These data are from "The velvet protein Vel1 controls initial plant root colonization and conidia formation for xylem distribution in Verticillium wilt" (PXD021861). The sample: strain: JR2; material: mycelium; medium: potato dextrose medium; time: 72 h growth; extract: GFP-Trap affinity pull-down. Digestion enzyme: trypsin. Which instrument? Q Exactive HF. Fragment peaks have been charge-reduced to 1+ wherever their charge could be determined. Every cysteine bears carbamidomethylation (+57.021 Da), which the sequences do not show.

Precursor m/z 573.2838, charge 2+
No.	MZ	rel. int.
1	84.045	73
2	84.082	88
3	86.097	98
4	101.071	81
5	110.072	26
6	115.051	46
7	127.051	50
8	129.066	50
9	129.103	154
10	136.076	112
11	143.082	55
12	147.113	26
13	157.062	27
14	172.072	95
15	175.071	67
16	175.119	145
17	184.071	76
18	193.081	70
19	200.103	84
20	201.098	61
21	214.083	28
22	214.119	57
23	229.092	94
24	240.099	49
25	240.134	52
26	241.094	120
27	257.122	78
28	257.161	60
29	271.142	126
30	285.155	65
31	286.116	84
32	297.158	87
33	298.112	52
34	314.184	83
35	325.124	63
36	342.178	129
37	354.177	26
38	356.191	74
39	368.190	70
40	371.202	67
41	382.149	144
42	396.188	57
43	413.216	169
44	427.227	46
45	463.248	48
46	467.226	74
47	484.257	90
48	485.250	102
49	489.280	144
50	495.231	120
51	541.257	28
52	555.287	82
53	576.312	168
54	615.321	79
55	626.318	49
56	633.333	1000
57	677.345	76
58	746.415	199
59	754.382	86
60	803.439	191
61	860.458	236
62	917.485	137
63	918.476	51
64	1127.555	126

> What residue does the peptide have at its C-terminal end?
Residue: serine (S).

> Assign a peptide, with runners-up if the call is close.
1. AAQAAAAAAGAAGSS [99%]

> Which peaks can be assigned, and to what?
- immonium Q-NH3, 84.045
- immonium Q, 101.071
- b2, 143.082
- y2-H2O, 175.071
- y2, 193.081
- b3, 271.142
- a4, 314.184
- b4, 342.178
- b5-NH3, 396.188
- b5, 413.216
- b6-NH3, 467.226
- b6, 484.257
- b7, 555.287
- b8, 626.318
- b10, 754.382

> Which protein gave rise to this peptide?
Translation machinery-associated protein 22 (BJF96_g2308, A0A2J8DMG9), residues 192 to 206.

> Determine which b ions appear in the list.
b2, b3, b4, b5, b6, b7, b8 and b10.

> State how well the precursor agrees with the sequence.
The calculated m/z comes out at 573.2809, for an error of +5.0 ppm.

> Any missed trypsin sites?
Zero.